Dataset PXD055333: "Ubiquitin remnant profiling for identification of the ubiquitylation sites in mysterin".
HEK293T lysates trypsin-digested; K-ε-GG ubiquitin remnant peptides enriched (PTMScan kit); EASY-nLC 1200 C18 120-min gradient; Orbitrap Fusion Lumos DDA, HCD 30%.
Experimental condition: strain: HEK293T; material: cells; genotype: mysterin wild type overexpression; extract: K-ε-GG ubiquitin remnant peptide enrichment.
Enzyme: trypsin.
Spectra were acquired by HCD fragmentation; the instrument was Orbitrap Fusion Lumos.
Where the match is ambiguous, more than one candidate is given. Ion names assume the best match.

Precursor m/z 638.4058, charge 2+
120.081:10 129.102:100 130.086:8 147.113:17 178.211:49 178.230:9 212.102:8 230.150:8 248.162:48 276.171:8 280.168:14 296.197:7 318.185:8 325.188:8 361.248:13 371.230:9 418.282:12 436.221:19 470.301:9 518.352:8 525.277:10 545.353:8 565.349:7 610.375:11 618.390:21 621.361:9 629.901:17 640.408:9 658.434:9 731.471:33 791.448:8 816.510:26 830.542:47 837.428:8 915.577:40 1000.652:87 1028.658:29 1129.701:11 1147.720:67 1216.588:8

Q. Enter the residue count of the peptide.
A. The peptide is 12 residues long.

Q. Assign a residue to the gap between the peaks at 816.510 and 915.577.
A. It works out to 99.067, which fits valine (V) (residue mass 99.068).

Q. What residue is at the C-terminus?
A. That is lysine (K).

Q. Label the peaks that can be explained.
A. y1 +K (147.113); y2 +T (248.162); y3 +I (361.248); y6 +SAV (618.390); y7 +L (731.471); y8 +V (830.542); y10 +GI (1000.652); y11 +F (1147.720); b2 +KF (276.171); b5 +GIV (545.353); b6 +L (658.434); b8 +SA (816.510); b9 +V (915.577); b10 +I (1028.658); b11 +T (1129.701); b11^2 (565.349); y1-H2O (129.102); y1-NH3 (130.086); y2-H2O (230.150); precursor-NH3^2 (629.901); int(FGI) (318.185); int(VLSA) (371.230); Imm-F (120.081)

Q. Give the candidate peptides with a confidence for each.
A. KFGIVLSAVITK, 99%